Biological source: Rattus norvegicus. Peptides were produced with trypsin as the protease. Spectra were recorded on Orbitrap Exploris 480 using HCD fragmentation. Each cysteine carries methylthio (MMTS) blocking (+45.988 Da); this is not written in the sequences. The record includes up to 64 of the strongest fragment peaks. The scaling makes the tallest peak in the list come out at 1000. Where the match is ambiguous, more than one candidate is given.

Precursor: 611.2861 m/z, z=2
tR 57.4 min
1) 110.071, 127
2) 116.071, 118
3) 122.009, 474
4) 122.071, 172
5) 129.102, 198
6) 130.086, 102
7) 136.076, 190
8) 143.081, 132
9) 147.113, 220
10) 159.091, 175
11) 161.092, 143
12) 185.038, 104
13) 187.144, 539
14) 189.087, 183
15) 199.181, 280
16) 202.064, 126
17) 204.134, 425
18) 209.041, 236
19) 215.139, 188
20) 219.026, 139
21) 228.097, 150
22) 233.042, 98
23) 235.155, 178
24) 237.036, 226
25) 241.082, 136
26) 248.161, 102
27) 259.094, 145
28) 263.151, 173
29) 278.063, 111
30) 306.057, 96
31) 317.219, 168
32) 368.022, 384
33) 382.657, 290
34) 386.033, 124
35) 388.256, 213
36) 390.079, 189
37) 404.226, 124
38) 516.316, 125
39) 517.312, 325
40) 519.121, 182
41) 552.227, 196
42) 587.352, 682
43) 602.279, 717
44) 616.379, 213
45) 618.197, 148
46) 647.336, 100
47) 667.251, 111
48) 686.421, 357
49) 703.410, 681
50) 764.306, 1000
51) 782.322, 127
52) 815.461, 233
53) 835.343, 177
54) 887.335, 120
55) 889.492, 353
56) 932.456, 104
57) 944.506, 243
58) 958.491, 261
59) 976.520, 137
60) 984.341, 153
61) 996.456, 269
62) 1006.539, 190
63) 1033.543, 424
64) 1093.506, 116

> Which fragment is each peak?
ion	m/z
y1+	147.113
y2+	204.134
y3+	317.219
y4+	388.256
y5+	516.316
y6+	587.352
y7+	686.421
y8+	815.461
y9+	944.506
y10+	1093.506
b2+	278.063
y1-H2O+	129.102
y1-NH3+	130.086
b3-NH3+	390.079
b4-NH3+	519.121
b8-H2O+	887.335
p-H2O++	602.279

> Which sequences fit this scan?
QCEEVAQALGK (confidence 99%)
Looks chimeric with: STGSWSVLQTR [z=2] - b2+ 189.087, y3+ 404.226, y4+ 517.312, y5+ 616.379, y6+ 703.410, y7+ 889.492, y8+ 976.520, y9+ 1033.543